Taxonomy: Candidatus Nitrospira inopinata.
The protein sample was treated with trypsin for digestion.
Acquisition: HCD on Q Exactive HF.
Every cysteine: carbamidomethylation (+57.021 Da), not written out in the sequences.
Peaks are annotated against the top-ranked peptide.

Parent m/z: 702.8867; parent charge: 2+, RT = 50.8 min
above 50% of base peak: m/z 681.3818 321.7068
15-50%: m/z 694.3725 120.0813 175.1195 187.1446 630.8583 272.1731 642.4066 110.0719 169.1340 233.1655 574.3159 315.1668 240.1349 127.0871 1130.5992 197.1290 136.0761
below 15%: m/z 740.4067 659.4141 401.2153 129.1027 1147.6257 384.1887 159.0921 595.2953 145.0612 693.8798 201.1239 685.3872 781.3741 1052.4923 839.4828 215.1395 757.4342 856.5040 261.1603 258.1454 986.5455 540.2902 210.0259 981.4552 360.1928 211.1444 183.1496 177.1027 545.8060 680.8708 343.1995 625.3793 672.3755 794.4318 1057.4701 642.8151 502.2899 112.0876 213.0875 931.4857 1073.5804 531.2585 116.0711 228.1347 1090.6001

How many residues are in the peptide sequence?
Number of residues: 12.

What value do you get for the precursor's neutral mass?
1403.759 Da, calculated as (m/z − 1.00728) × 2.

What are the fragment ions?
prec-NH3(2+) (694.3725); immonium F (120.0813); y1 (175.1195); internal TI-CO (187.1446); y11(2+) (630.8583); y2 (272.1731); y5 (642.4066); y10(2+) (574.3159); b3 (315.1668); b2-H2O (240.1349); y10-NH3 (1130.5992); internal TI-H2O (197.1290); y6-NH3 (740.4067); y10 (1147.6257); b4-H2O (384.1887); b1 (145.0612); prec-H2O(2+) (693.8798); y7-NH3 (839.4828); internal TI (215.1395); y6 (757.4342); y7 (856.5040); b2 (258.1454); y8-NH3 (986.5455); y9(2+) (545.8060); y5-NH3 (625.3793); y8(2+) (502.2899); immonium R-NH3 (112.0876); y9-NH3 (1073.5804); b5-H2O (531.2585); y9 (1090.6001)

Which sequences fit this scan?
1) (+43.01)-TIGSFVDTIRPR (highly likely, 90%)

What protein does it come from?
Putative Peptidase M20 (NITINOP_1510, A0A0S4KR64), residues 6 to 17.